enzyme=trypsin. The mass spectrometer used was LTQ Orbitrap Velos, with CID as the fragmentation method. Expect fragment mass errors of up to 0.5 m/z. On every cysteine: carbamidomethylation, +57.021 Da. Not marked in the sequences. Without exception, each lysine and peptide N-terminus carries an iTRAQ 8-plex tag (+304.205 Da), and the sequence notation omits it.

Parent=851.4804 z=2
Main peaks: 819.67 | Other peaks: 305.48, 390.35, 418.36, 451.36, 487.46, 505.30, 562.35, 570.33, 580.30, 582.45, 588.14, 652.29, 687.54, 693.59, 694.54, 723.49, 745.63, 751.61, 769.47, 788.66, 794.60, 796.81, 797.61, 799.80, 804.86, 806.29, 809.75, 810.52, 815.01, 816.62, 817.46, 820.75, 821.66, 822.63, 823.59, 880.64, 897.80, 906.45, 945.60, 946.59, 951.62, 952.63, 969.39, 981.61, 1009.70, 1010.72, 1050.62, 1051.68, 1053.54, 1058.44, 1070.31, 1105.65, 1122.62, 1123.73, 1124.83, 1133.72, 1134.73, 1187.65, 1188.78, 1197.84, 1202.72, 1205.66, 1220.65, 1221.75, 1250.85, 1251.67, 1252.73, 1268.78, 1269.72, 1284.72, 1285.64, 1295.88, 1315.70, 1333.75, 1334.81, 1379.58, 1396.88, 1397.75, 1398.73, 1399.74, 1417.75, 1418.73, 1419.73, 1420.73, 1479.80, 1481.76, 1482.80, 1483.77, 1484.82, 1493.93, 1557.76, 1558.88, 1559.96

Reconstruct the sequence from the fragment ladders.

Precursor: m/z 851.4804; charge: 2+; neutral mass: 1700.946 Da.

The y series is read from the C-terminus and starts from water plus a proton (19.018):
y1 451.36: +432.34 = K(+304.21)
y2 580.30: +128.94 = E
y3 693.59: +113.29 = L/I
y4 822.63: +129.04 = E
y5 951.62: +128.99 = E
y6 1050.62: +99.00 = V
y8 1284.72: +234.10 = possibly A + Y, or F + S, or H + P, or M(+15.99) + S (order not shown)
MH+ minus the last y ion: 417.23 = L/I with the terminal +304.21

Starting from a proton (1.007), the b series reads from the N-terminus:
b1 418.36: +417.35 = L/I with the terminal +304.21
b ion 880.64: +462.28 = an unresolved gap
b ion 1009.70: +129.06 = E
b ion 1122.62: +112.92 = L/I
b ion 1251.67: +129.05 = E
Last b ion to MH+ minus water: 432.27 = K(+304.21)

Partial sequence: L[234.10 Da]VEELEK. I and L are not distinguished.

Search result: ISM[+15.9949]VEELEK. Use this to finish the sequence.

234.10 = SM[+15.9949] (calculated 234.067)
Peptide mass: 1700.948 Da (calculated).

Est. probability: 99%
Labelled peaks: 451.36: y1, 580.30: y2, 693.59: y3, 822.63: y4, 951.62: y5, 1050.62: y6, 1284.72: y8, 418.36: b1, 880.64: b5, 1009.70: b6, 1122.62: b7, 1251.67: b8, 694.54: y3+i, 823.59: y4+i, 952.63: y5+i, 1010.72: b6+i, 1051.68: y6+i, 1123.73: b7+i, 1252.73: b8+i, 1285.64: y8+i